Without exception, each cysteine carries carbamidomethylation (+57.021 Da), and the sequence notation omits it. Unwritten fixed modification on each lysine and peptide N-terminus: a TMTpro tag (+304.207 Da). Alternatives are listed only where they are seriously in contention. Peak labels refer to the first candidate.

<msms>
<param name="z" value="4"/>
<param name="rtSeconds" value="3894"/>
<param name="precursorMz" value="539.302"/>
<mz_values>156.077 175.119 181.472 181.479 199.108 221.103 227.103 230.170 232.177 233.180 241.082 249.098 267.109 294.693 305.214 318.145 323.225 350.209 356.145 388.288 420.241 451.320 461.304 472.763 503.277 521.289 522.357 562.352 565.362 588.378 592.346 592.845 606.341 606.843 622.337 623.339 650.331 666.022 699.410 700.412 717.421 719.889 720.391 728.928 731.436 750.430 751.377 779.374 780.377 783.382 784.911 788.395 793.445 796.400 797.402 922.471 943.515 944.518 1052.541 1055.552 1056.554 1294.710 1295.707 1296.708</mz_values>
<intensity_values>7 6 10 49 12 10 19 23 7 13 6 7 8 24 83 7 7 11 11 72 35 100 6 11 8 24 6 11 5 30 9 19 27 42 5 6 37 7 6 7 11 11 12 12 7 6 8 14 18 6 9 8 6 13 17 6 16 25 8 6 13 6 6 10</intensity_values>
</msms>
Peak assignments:
451.320,y1 +K
588.378,y2 +H
294.693,y2 2+
717.421,y3 +E
943.515,y5 +PE
420.241,b1 +D
521.289,b2 +T
650.331,b3 +E
779.374,b4 +E
606.341,b5 2+ +K
699.410,y3-H2O
350.209,y3-H2O 2+
503.277,b2-H2O
622.337,a3
751.377,a4
356.145,internal PEE
305.214,tag ion
Sequence: DTEEKPEEHK
Confidence in the match: 99%
Other contenders: nothing close
Modifications: only the fixed ones; Elemental formula: C75[13C]21H155N17[15N]6O31; Intensity explained: 43%; Bonds covered: 8 of 9; Protein: Centriole, cilia and spindle-associated protein (Ccsap, Q8QZT2); Location: 111-120; Species: Mus musculus; Observed mass: 2153.179 Da; Order taken from the database: P6-E7

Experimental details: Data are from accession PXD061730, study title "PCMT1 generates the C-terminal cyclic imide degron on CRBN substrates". Species in the dataset: Homo sapiens and Mus musculus. The sample: run type: fraction series; material: hippocampus; tmt channels: wild type and Crbn knockout mice (4 each); fraction: 7. Digest: trypsin. Precursors were fragmented using HCD; instrument: Orbitrap Eclipse.